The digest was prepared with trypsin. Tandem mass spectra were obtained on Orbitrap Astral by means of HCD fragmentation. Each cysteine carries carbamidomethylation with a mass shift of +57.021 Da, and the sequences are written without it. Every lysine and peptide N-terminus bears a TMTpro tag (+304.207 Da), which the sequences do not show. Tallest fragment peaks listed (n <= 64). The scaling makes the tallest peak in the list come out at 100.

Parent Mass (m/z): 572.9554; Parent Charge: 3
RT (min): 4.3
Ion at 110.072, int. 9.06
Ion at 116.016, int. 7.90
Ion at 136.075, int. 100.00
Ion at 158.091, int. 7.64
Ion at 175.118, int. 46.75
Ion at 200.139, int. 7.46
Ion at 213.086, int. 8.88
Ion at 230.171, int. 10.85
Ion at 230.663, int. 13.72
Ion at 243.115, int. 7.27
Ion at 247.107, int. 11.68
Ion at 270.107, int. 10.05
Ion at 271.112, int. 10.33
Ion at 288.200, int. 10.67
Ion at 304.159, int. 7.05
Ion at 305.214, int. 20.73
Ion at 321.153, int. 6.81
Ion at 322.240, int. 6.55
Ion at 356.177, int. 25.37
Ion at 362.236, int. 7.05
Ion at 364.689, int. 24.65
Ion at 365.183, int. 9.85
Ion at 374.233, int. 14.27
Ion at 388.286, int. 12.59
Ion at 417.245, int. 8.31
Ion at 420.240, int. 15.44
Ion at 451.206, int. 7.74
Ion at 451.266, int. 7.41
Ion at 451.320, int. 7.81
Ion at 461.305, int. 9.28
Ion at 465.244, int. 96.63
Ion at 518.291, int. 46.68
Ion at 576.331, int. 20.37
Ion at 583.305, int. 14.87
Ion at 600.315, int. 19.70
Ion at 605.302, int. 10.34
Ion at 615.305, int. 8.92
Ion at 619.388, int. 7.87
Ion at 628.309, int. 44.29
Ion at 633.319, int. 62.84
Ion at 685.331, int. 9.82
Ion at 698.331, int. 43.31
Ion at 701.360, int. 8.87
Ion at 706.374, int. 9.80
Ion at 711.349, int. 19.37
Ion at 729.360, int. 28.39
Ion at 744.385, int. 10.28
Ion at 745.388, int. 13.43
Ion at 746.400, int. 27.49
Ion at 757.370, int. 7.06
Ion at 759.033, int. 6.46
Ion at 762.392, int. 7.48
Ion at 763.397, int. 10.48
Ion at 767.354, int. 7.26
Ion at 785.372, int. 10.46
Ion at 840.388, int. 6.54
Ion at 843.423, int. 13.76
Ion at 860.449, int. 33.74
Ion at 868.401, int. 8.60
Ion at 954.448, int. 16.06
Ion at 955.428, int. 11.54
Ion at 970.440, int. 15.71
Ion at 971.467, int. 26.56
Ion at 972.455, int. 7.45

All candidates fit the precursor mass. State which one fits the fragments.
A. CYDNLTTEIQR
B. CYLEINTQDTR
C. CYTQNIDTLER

CYTQNIDTLER, labeled C. Number of matched b and y ions: 3 for A, 3 for B and 11 for C.

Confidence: very high, 99%
Peak annotations:
136.075: Imm-Y
465.244: b1+
633.319: y5+
175.118: y1+
518.291: y4+
628.309: b2+
860.449: y7+
729.360: b3+
746.400: y6+
971.467: b5+
305.214: cleaved tag
600.315: a2+
711.349: b3-H2O+
954.448: b5-NH3+
843.423: y7-NH3+
615.305: y5-H2O+
701.360: a3+
417.245: y3+
158.091: y1-NH3+
304.159: y2+
840.388: b4-NH3+